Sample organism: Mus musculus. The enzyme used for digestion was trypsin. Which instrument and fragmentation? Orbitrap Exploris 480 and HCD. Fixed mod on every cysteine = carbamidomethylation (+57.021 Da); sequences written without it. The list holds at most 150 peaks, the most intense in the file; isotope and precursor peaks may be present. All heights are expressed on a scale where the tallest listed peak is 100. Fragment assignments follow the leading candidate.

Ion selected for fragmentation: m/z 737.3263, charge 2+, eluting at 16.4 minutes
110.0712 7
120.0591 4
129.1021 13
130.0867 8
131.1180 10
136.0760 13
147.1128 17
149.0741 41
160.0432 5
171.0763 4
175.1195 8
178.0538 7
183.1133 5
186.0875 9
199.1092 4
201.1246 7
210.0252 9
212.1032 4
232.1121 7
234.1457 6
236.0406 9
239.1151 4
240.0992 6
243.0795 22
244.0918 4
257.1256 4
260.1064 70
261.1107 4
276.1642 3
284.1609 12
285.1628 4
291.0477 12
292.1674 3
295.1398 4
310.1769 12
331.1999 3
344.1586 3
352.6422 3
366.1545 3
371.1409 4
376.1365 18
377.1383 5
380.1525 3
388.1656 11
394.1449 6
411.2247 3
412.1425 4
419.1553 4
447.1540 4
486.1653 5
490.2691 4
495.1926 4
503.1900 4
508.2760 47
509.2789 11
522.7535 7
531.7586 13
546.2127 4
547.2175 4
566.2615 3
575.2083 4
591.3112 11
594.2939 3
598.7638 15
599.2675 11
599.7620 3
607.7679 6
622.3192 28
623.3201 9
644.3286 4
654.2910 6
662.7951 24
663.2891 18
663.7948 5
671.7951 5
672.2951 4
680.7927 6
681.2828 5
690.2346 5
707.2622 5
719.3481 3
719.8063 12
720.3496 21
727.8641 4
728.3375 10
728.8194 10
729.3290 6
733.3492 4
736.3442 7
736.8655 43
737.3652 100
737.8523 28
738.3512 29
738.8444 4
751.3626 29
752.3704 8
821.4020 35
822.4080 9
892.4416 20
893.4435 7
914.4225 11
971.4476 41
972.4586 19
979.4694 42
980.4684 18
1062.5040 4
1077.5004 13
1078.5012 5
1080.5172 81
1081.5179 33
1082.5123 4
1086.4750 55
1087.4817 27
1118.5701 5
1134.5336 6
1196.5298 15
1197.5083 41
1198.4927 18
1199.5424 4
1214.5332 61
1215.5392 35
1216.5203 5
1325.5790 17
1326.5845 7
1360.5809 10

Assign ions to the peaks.
y1 = 147.1128 | y2 = 310.1769 | y3 = 411.2247 | y4 = 508.2760 | y5 = 622.3192 | y6 = 751.3626 | y7 = 914.4225 | y8 = 971.4476 | y9 = 1086.4750 | y10 = 1214.5332 | y10²⁺ = 607.7679 | y11²⁺ = 671.7951 | b2 = 260.1064 | b3 = 388.1656 | b4 = 503.1900 | y1-H2O = 129.1021 | y1-NH3 = 130.0867 | y2-H2O = 292.1674 | y4-H2O = 490.2691 | y6-H2O = 733.3492 | y10-H2O = 1196.5298 | y10-NH3 = 1197.5083 | y10-H2O²⁺ = 598.7638 | y11-H2O²⁺ = 662.7951 | b2-NH3 = 243.0795 | b3-NH3 = 371.1409 | b4-NH3 = 486.1653 | a2 = 232.1121 | internal-PT = 199.1092 | internal-NP = 212.1032 | internal-QN(deam) = 244.0918 | internal-QQ = 257.1256 | immonium Y = 136.0760 | b2 13C = 261.1107 | y4 13C = 509.2789 | y10-H2O²⁺ 13C = 599.2675 | y5 13C = 623.3201 | y11²⁺ 13C = 672.2951 | y6 13C = 752.3704 | y8 13C = 972.4586 | y9 13C = 1087.4817 | y10 13C = 1215.5392

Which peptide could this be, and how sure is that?
* MQQN(deam)GYENPTYK: fairly high